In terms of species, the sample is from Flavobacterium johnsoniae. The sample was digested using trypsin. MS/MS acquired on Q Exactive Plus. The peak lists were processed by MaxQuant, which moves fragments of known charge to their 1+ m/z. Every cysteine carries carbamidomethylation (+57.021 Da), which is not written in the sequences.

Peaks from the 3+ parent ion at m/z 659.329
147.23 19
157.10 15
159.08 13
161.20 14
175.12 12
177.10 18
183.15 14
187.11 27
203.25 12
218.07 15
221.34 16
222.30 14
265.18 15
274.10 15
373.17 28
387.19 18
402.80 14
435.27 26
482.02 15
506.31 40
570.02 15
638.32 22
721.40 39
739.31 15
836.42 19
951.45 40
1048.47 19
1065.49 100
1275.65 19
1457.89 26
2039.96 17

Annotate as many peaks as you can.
{"int(SA)": 159.08, "y1": 175.12, "b2": 187.11, "int(SAD)": 274.10, "b4": 373.17, "int(SADI)": 387.19, "y3": 435.27, "y4": 506.31, "y11++": 638.32, "y6": 721.40, "y7": 836.42, "y8": 951.45, "y9-NH3": 1048.47, "y9": 1065.49}

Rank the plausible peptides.
* VSADINTPLNDDNTALFR (prob. 0.99)

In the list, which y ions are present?
y1, y3, y4, y6, y7, y8, y9 and y11.

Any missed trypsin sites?
None were missed.

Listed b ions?
b2 and b4.